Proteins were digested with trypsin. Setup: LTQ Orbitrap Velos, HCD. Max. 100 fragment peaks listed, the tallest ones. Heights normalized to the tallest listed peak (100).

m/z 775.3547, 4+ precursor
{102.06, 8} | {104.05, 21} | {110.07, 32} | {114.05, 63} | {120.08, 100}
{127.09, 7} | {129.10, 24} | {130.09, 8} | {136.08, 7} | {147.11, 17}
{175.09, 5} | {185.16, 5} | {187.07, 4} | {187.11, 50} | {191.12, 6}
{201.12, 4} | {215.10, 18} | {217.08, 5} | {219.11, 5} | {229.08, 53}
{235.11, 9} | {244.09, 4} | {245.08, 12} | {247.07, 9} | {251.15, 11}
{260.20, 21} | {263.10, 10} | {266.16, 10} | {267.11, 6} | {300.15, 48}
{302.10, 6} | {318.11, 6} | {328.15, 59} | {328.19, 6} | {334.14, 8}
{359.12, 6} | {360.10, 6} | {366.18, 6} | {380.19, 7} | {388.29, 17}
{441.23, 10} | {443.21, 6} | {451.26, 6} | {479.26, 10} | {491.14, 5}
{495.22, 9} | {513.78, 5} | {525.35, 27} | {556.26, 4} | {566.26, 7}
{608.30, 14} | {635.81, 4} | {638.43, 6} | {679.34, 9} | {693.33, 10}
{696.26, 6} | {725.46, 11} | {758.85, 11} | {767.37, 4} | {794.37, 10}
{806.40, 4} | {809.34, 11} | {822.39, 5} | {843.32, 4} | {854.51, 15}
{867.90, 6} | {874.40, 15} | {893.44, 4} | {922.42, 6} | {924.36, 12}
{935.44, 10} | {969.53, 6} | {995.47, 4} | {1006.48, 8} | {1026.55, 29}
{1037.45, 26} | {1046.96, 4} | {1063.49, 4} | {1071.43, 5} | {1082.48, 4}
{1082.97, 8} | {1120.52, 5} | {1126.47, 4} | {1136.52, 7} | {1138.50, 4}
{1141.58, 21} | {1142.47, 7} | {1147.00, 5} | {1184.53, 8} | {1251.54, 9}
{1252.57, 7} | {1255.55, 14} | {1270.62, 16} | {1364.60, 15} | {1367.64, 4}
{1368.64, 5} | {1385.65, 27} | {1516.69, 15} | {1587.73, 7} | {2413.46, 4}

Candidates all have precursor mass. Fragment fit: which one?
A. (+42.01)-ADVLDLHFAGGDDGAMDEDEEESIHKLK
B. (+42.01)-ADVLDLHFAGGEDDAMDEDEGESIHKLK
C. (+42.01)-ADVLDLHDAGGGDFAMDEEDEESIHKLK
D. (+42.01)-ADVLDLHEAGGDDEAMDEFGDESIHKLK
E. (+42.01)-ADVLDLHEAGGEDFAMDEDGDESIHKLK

Answer: E
b and y ions that find a matching peak: 14 for A, 14 for B, 14 for C, 23 for D and 34 for E.

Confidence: 99%
What each peak is: {"y1+": 147.11, "y2+": 260.20, "y3+": 388.29, "y4+": 525.35, "y5+": 638.43, "y6+": 725.46, "y7+": 854.51, "y8+": 969.53, "y9+": 1026.55, "y9++": 513.78, "y10+": 1141.58, "y11+": 1270.62, "y11++": 635.81, "y12+": 1385.65, "y12++": 693.33, "y13+": 1516.69, "y13++": 758.85, "y14+": 1587.73, "y14++": 794.37, "y15++": 867.90, "y19++": 1046.96, "y20++": 1082.48, "y21++": 1147.00, "b1+": 114.05, "b2+": 229.08, "b3+": 328.15, "b4+": 441.23, "b5+": 556.26, "b7+": 806.40, "b8+": 935.44, "b9+": 1006.48, "b10+": 1063.49, "b11+": 1120.52, "b13+": 1364.60, "y1-H2O+": 129.10, "y1-NH3+": 130.09, "y12-H2O+": 1367.64, "a3+": 300.15, "int. GE": 187.07, "int. DV-CO": 187.11, "int. FA-CO": 191.12, "int. SI": 201.12, "int. DV": 215.10, "int. ES": 217.08, "int. FA": 219.11, "int. DF-CO": 235.11, "int. GGE": 244.09, "int. ED": 245.08, "int. MD": 247.07, "int. LH": 251.15, "int. DF": 263.10, "int. HK": 266.16, "int. HE": 267.11, "int. GED": 302.10, "int. AMD": 318.11, "int. DVL": 328.19, "int. DFA": 334.14, "int. GGED": 359.12, "int. DED": 360.10, "int. DLH": 366.18, "int. LHE": 380.19, "int. DVLD": 443.21, "int. LDLH": 479.26, "int. MDED": 491.14, "int. DLHE": 495.22, "imm(E)": 102.06, "imm(M)": 104.05, "imm(H)": 110.07, "imm(F)": 120.08, "y12-H2O+ iso1": 1368.64}